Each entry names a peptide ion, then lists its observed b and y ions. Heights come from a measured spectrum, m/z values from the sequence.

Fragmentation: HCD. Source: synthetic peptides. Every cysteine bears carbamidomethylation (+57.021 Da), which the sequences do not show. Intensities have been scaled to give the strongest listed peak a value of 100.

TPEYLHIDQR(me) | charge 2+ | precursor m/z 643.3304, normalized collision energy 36
- 189.1346; 17 y1
- 199.1077; 21 b2
- 317.1932; 100 y2
- 328.1503; 19 b3
- 341.6852; 14 y5^2
- 398.2272; 4 y6^2
- 432.2201; 10 y3
- 479.7589; 7 y7^2
- 491.2137; 10 b4
- 544.2802; 4 y8^2
- 545.3042; 21 y4
- 592.8066; 19 y9^2
- 604.2977; 4 b5
- 682.3631; 52 y5
- 795.4471; 28 y6
- 958.5105; 23 y7
- 969.4677; 4 b8
- 1087.5531; 16 y8
- 1184.6058; 1 y9

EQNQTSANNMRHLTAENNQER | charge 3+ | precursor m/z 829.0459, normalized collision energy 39
- 175.1190; 100 y1
- 258.1085; 40 b2
- 304.1616; 12 y2
- 372.1514; 11 b3
- 432.2201; 9 y3
- 546.2631; 15 y4
- 606.2918; 5 y10^2
- 660.3060; 55 y5
- 684.3423; 14 y11^2
- 749.8626; 10 y12^2
- 789.3486; 24 y6
- 806.8841; 13 y13^2
- 860.3857; 50 y7
- 863.9055; 17 y14^2
- 899.4241; 27 y15^2
- 942.9401; 72 y16^2
- 961.4333; 96 y8
- 993.4639; 49 y17^2
- 1057.4933; 23 y18^2
- 1074.5175; 46 y9
- 1114.5146; 27 y19^2
- 1211.5763; 57 y10

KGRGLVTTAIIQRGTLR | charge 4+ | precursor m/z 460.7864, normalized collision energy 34
- 175.1190; 30 y1
- 256.6688; 7 b5^2
- 288.2030; 6 y2
- 301.6903; 2 y5^2
- 306.2030; 11 b6^2
- 356.7269; 7 b7^2
- 365.7196; 7 y6^2
- 389.2507; 3 y3
- 399.2463; 3 b4
- 407.2507; 3 b8^2
- 422.2616; 34 y7^2
- 442.7693; 5 b9^2
- 446.2722; 5 y4
- 478.8036; 55 y8^2
- 512.3303; 7 b5
- 514.3222; 93 y9^2
- 555.8533; 5 b11^2
- 564.8460; 100 y10^2
- 571.3478; 39 y16^3
- 611.3987; 9 b6
- 615.3699; 82 y11^2
- 664.9041; 7 y12^2
- 884.5312; 2 b9

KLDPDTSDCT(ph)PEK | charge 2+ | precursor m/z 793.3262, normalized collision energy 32
- 147.1128; 7 y1
- 242.1863; 12 b2
- 357.2133; 100 b3
- 373.2082; 44 y3
- 569.2930; 7 b5
- 615.2232; 7 y10^2
- 672.7367; 6 y11^2
- 714.2528; 16 y5
- 872.3996; 20 b8
- 916.3118; 7 y7
- 1017.3595; 17 y8
- 1032.4303; 6 b9
- 1229.4392; 81 y10
- 1344.4661; 22 y11

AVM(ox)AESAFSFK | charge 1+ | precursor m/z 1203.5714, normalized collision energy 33
- 147.1128; 9 y1
- 171.1128; 10 b2
- 294.1812; 23 y2
- 318.1482; 61 b3
- 381.2133; 51 y3
- 389.1853; 36 b4
- 518.2279; 30 b5
- 528.2817; 100 y4
- 599.3188; 52 y5
- 605.2599; 26 b6
- 676.2971; 28 b7
- 686.3508; 96 y6
- 815.3934; 25 y7
- 823.3655; 13 b8
- 886.4305; 28 y8
- 910.3975; 6 b9
- 1033.4659; 9 y9

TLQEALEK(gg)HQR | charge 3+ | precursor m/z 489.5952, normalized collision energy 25
- 175.1190; 2 y1
- 215.1390; 20 b2
- 303.1775; 4 y2
- 341.6908; 2 y4^2
- 343.1976; 2 b3
- 406.2121; 3 y5^2
- 440.2365; 4 y3
- 462.7541; 4 y6^2
- 498.2727; 15 y7^2
- 562.7940; 32 y8^2
- 626.8233; 100 y9^2
- 682.3743; 4 y4
- 683.3653; 10 y10^2
- 811.4169; 4 y5
- 924.5010; 1 y6
- 995.5381; 3 y7